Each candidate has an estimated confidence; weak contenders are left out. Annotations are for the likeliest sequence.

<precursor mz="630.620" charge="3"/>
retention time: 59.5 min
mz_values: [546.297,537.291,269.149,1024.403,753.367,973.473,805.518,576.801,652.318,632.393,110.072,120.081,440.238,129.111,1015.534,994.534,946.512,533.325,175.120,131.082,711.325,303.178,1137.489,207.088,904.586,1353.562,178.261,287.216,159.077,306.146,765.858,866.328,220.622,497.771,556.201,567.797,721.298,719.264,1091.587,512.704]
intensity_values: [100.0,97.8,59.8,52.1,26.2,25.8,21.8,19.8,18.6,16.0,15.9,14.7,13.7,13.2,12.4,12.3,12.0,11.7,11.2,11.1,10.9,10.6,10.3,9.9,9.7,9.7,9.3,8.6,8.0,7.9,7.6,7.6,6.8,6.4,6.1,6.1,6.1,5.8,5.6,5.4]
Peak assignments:
y4 537.29
y4(2+) 269.15
b9 1024.40
y6 753.37
y5 652.32
imm(H) 110.07
imm(F) 120.08
y3 440.24
y1 175.12
a2 131.08
y12(2+) 711.33
y2 303.18
b10 1137.49
b12 1353.56
b2 159.08
b3 306.15
y3(2+) 220.62
b6 721.30
b9(2+) 512.70
Interpretation: SAFYHDSTDITDPHQR
Match probability: 0.99
Modifications: none
Elemental formula: C81H116N24O29
Explained intensity: 55%
Bonds covered: 11 of 15
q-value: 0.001
From protein: Citrate synthase (gltA, Q2K8X4)
Measured neutral mass: 1888.838 Da
Order not shown by the fragments: S1-A2, H5-D6, S7-D9

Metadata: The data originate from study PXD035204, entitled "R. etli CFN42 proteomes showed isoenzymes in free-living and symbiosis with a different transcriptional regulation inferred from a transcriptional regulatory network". Species: Rhizobium etli CFN 42. Conditions of this sample: strain: CFN42; material: free-living cells; setting: free-living culture; time: 6 h growth; medium: minimal medium with ammonium chloride and succinate. Protein cleavage by trypsin. Data were collected with HCD fragmentation on LTQ.